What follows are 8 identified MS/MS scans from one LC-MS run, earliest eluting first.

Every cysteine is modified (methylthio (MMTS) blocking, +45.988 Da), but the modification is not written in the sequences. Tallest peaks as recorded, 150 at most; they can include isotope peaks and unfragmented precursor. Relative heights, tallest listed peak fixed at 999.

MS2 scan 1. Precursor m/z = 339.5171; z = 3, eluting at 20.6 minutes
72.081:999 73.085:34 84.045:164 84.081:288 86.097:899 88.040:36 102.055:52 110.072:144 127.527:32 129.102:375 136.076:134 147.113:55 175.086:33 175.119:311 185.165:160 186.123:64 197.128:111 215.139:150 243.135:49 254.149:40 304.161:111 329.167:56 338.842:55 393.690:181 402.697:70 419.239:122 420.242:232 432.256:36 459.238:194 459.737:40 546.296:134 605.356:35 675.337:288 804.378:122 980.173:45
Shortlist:
  VLEENKER (prob. 99%)
Theoretical neutral mass: 1015.5298 Da
Cleavages seen: 7 of 7
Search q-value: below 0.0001
Protein: Conserved oligomeric Golgi complex subunit 6 (COG6, P53959)
Marked peaks:
m/z 175.119: y(1)
m/z 304.161: y(2)
m/z 432.256: y(3)
m/z 546.296: y(4)
m/z 675.337: y(5)
m/z 804.378: y(6)
m/z 402.697: y(6)²⁺
m/z 459.238: y(7)²⁺
m/z 329.167: y(5)-H2O²⁺
m/z 393.690: y(6)-H2O²⁺
m/z 185.165: a(2)
m/z 215.139: int. LE-CO
m/z 243.135: int. LE
m/z 72.081: immonium V
m/z 84.045: immonium E-H2O
m/z 84.081: immonium K-NH3
m/z 86.097: immonium L/I
m/z 102.055: immonium E
m/z 73.085: immonium V iso1
m/z 459.737: y(7)²⁺ iso1

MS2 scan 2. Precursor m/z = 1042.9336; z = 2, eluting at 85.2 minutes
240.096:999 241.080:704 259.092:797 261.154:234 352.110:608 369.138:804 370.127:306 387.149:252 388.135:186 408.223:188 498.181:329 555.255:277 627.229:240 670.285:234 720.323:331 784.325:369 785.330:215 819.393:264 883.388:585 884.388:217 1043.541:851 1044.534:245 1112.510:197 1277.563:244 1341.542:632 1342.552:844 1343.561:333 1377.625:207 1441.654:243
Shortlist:
  EQEEEVDDEVVNDM(ox)FGGK (prob. 90%)
Theoretical neutral mass: 2083.8528 Da
Cleavages seen: 8 of 17
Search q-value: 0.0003
Protein: Eukaryotic peptide chain release factor GTP-binding subunit (SUP35, P05453)
Marked peaks:
m/z 261.154: y(3)
m/z 408.223: y(4)
m/z 555.255: y(5)
m/z 670.285: y(6)
m/z 784.325: y(7)
m/z 883.388: y(8)
m/z 1341.542: y(12)
m/z 387.149: b(3)
m/z 720.323: y(7)-CH4SO
m/z 819.393: y(8)-CH4SO
m/z 1277.563: y(12)-CH4SO
m/z 240.096: b(2)-H2O
m/z 241.080: b(2)-NH3
m/z 369.138: b(3)-H2O
m/z 370.127: b(3)-NH3
m/z 498.181: b(4)-H2O
m/z 627.229: b(5)-H2O
m/z 259.092: int. EE
m/z 388.135: int. EEE
m/z 785.330: y(7) iso1
m/z 884.388: y(8) iso1
m/z 1342.552: y(12) iso1
m/z 1343.561: y(12) iso2

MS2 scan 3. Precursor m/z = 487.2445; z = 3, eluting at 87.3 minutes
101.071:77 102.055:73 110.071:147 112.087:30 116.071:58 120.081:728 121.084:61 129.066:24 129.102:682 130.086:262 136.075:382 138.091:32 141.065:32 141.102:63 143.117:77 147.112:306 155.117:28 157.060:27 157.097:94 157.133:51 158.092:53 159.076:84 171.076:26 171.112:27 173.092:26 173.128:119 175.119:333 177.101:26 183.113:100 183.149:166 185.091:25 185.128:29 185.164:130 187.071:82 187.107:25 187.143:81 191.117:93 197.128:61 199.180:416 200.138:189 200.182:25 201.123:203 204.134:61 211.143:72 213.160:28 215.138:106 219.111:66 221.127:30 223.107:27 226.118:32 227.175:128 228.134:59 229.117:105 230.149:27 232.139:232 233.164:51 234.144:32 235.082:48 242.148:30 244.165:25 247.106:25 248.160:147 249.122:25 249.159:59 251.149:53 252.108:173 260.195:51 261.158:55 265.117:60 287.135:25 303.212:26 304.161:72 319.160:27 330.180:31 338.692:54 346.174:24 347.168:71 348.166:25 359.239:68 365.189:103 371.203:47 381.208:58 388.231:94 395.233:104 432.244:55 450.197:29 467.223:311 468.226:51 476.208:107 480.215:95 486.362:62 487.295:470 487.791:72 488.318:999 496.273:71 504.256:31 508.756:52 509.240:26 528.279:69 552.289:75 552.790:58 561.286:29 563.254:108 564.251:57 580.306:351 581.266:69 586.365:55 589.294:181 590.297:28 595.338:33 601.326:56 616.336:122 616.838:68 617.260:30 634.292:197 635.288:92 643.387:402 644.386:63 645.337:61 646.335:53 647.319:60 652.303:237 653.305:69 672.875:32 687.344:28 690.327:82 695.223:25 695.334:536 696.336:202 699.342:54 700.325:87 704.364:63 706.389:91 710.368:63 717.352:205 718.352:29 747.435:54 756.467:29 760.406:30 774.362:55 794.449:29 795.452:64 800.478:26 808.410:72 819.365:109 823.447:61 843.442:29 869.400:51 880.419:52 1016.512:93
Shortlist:
  NHLDTAIDLYER (prob. 99%)
Theoretical neutral mass: 1458.7103 Da
Cleavages seen: 10 of 11
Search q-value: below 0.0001
Protein: Nucleoporin NUP157 (NUP157, P40064)
Marked peaks:
m/z 175.119: y(1)
m/z 304.161: y(2)
m/z 467.223: y(3)
m/z 580.306: y(4)
m/z 695.334: y(5)
m/z 348.166: y(5)²⁺
m/z 808.410: y(6)
m/z 252.108: b(2)
m/z 365.189: b(3)
m/z 480.215: b(4)
m/z 581.266: b(5)
m/z 652.303: b(6)
m/z 880.419: b(8)
m/z 158.092: y(1)-NH3
m/z 287.135: y(2)-NH3
m/z 450.197: y(3)-NH3
m/z 235.082: b(2)-NH3
m/z 563.254: b(5)-H2O
m/z 634.292: b(6)-H2O
m/z 102.055: immonium E
m/z 110.071: immonium H
m/z 112.087: immonium R-NH3
m/z 136.075: immonium Y
m/z 468.226: y(3) iso1
m/z 653.305: b(6) iso1
m/z 696.336: y(5) iso1
Probably co-isolated: KKDQGFLGVVNVR [z=3] - y(3) 388.231, y(4) 487.295, y(5) 586.365, y(6) 643.387, y(7) 756.467

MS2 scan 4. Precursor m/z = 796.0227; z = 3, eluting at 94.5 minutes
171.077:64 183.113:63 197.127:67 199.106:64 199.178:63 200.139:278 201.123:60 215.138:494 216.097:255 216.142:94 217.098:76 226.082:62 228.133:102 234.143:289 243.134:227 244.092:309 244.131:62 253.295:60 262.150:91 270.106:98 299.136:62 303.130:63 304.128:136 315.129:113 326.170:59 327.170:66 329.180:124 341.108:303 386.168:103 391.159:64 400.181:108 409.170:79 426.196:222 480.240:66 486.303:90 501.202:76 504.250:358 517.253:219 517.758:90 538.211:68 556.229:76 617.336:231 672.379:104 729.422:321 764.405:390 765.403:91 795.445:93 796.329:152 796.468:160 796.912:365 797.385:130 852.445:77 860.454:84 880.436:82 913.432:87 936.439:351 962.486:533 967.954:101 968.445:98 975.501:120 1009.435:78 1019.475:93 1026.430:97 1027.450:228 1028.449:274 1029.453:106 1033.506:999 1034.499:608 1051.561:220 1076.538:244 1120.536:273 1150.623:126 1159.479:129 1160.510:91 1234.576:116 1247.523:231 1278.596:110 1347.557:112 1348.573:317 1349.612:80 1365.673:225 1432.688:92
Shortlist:
  SSFSGASSNEPTNSPGDFLNQSR (prob. 90%)
Theoretical neutral mass: 2385.0469 Da
Cleavages seen: 10 of 22
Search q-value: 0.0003
Protein: IME2-dependent-signaling protein (IDS2, P46958)
Marked peaks:
m/z 262.150: y(2)
m/z 504.250: y(4)
m/z 617.336: y(5)
m/z 764.405: y(6)
m/z 936.439: y(8)
m/z 1033.506: y(9)
m/z 517.253: y(9)²⁺
m/z 1120.536: y(10)
m/z 1234.576: y(11)
m/z 1432.688: y(13)
m/z 409.170: b(4)
m/z 304.128: b(3)-H2O
m/z 391.159: b(4)-H2O
m/z 216.097: int. SGA
m/z 270.106: int. PGD
m/z 299.136: int. NSP
m/z 303.130: int. TNS
m/z 400.181: int. PTNS
m/z 217.098: int. SGA iso1
m/z 517.758: y(9)²⁺ iso1
m/z 765.403: y(6) iso1

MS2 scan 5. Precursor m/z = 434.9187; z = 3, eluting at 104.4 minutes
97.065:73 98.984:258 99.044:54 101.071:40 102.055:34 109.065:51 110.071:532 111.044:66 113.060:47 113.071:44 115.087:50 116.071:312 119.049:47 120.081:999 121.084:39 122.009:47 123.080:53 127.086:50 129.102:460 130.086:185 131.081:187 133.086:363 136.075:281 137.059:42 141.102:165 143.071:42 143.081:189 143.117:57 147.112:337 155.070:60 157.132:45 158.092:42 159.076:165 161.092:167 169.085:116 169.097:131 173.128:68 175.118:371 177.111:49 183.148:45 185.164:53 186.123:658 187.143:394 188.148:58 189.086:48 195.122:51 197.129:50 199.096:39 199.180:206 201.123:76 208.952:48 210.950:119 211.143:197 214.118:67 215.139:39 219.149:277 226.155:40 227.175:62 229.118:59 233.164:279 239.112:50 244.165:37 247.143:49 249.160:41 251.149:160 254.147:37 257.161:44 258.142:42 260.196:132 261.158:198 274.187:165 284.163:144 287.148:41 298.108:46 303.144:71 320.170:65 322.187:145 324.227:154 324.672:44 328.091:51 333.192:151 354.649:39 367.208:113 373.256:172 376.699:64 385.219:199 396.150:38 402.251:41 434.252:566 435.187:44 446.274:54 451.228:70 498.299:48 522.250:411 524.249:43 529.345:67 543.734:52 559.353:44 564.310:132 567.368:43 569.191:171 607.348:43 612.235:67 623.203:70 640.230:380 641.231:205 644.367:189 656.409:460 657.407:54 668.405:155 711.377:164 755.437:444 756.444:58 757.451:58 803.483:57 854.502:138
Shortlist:
  STLFVSGIIHTK (prob. 99%)
Theoretical neutral mass: 1301.7343 Da
Cleavages seen: 7 of 11
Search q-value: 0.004
Protein: AP-2 complex subunit alpha (APL3, P38065)
Marked peaks:
m/z 147.112: y(1)
m/z 385.219: y(3)
m/z 498.299: y(4)
m/z 668.405: y(6)
m/z 755.437: y(7)
m/z 854.502: y(8)
m/z 189.086: b(2)
m/z 129.102: y(1)-H2O
m/z 130.086: y(1)-NH3
m/z 116.071: y(2)-NH3²⁺
m/z 367.208: y(3)-H2O
m/z 284.163: b(3)-H2O
m/z 161.092: a(2)
m/z 258.142: int. SGI
m/z 110.071: immonium H
m/z 120.081: immonium F
m/z 121.084: immonium F iso1
m/z 756.444: y(7) iso1

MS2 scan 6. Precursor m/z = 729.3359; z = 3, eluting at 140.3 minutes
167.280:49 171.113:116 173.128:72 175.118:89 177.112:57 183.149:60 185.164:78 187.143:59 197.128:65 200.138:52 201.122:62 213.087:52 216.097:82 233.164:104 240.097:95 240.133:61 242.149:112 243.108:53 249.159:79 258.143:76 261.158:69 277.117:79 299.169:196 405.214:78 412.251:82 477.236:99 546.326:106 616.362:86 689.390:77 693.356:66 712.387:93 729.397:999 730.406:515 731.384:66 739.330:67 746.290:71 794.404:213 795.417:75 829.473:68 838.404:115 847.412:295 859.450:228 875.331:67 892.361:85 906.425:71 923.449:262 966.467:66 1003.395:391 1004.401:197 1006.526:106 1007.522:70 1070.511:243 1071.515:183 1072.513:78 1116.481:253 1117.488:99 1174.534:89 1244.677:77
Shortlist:
  KFGYTCEQLFETM(ox)SALQK (prob. 90%)
Theoretical neutral mass: 2184.9894 Da
Cleavages seen: 8 of 17
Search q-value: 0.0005
Protein: Serine palmitoyltransferase 1 (LCB1, P25045)
Marked peaks:
m/z 546.326: y(5)
m/z 693.356: y(6)
m/z 794.404: y(7)
m/z 923.449: y(8)
m/z 1070.511: y(9)
m/z 746.290: b(6)
m/z 875.331: b(7)
m/z 1003.395: b(8)
m/z 1116.481: b(9)
m/z 258.143: y(2)-NH3
m/z 730.406: y(7)-CH4SO
m/z 859.450: y(8)-CH4SO
m/z 906.425: y(8)-NH3
m/z 1004.401: b(8) iso1
m/z 1071.515: y(9) iso1
m/z 1072.513: y(9) iso2
m/z 1117.488: b(9) iso1

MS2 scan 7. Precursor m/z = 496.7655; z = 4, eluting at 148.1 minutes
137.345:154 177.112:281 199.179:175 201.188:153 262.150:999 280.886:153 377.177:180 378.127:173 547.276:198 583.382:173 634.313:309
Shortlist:
  KKDIYLFDDVLSAVDSR (prob. 90%)
Theoretical neutral mass: 1983.0313 Da
Cleavages seen: 4 of 16
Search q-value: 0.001
Protein: Oligomycin resistance ATP-dependent permease YOR1 (YOR1, P53049)
Marked peaks:
m/z 262.150: y(2)
m/z 377.177: y(3)
m/z 547.276: y(5)
m/z 634.313: y(6)
m/z 378.127: int. FDD

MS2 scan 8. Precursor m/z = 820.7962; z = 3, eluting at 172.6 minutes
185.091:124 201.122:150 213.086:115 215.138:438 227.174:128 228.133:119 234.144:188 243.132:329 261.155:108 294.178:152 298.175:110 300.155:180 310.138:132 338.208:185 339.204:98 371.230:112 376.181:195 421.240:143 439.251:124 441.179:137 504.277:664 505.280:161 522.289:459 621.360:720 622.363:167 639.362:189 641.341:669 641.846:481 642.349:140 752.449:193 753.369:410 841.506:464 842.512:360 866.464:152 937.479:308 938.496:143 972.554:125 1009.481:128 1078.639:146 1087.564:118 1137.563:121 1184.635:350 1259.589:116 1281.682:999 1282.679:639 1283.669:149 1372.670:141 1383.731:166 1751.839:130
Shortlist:
  (pyro)-QIITTVLLNVTPPDMPGINLISK (prob. 99%)
Theoretical neutral mass: 2459.3709 Da
Cleavages seen: 11 of 22
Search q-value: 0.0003
Protein: DNA-directed RNA polymerase I subunit RPA190 (RPA190, P10964)
Marked peaks:
m/z 234.144: y(2)
m/z 841.506: y(8)
m/z 972.554: y(9)
m/z 1087.564: y(10)
m/z 1184.635: y(11)
m/z 1281.682: y(12)
m/z 641.341: y(12)²⁺
m/z 338.208: b(3)
m/z 439.251: b(4)
m/z 639.362: b(6)
m/z 752.449: b(7)
m/z 1078.639: b(10)
m/z 421.240: b(4)-H2O
m/z 522.289: b(5)-H2O
m/z 621.360: b(6)-H2O
m/z 185.091: int. PD-CO
m/z 201.122: int. TV
m/z 213.086: int. PD
m/z 215.138: int. IT
m/z 227.174: int. II
m/z 228.133: int. LN
m/z 298.175: int. VTP
m/z 310.138: int. PPD
m/z 441.179: int. PPDM
m/z 622.363: b(6)-H2O iso1
m/z 641.846: y(12)²⁺ iso1
m/z 642.349: y(12)²⁺ iso2
m/z 842.512: y(8) iso1
m/z 1282.679: y(12) iso1

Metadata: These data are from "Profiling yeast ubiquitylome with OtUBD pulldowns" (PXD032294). Taxonomy: Saccharomyces cerevisiae. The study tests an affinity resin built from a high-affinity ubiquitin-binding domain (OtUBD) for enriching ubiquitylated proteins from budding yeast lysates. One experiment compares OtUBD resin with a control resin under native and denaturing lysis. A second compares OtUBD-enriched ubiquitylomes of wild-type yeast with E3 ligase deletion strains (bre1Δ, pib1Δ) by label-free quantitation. Cleaved with trypsin. Data were collected on Q Exactive.